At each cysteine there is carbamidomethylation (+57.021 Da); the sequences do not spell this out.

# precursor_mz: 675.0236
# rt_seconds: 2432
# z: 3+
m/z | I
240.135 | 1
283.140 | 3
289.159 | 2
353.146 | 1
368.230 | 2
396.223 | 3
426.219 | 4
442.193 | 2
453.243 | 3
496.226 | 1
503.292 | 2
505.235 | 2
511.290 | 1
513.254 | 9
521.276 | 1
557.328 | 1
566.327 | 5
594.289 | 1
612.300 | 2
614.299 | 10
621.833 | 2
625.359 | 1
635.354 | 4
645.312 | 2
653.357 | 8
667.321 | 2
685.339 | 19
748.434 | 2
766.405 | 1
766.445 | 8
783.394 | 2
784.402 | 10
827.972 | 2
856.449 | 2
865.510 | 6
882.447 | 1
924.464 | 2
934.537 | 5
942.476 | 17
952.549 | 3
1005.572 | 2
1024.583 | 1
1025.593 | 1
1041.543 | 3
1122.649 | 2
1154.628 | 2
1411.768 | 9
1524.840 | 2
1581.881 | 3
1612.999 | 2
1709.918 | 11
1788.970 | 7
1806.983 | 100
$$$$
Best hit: SEPGAGLGLSLVSAVATSHGGR (prob. 99%)
Mods: none | Elemental formula: C85H143N27O30 | Precursor error: -0.2 ppm | Matched intensity: 76% | Bond coverage: 14 of 21 | From protein: histidine kinase (CCNA_02842, A0A0H3CAU7) | Location: 420-441 | Species: Caulobacter vibrioides | Neutral mass: 2022.049 Da | Order taken from the database: S1-E2, G4-A5, G8-S10, S13-A14, G20-R22
What each peak is:
- 289.159: y(3)
- 426.219: y(4)
- 513.254: y(5)
- 614.299: y(6)
- 685.339: y(7)
- 784.402: y(8)
- 942.476: y(10)
- 1041.543: y(11)
- 521.276: y(11)^2+
- 1154.628: y(12)
- 1411.768: y(15)
- 1524.840: y(16)
- 1581.881: y(17)
- 1709.918: y(19)
- 1806.983: y(20)
- 442.193: b(5)
- 612.300: b(7)
- 496.226: y(5)-17
- 667.321: y(7)-18
- 766.405: y(8)-18
- 924.464: y(10)-18
- 1788.970: y(20)-18
- 353.146: b(4)-18
- 594.289: b(7)-18
- 283.140: int PGAG
- 396.223: int PGAGL
- 453.243: int PGAGLG

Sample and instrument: organism=Caulobacter vibrioides NA1000. Recorded for this sample: strain: NA1000; material: whole cells. Peptides were produced with trypsin as the protease. The mass spectrometer was timsTOF Pro.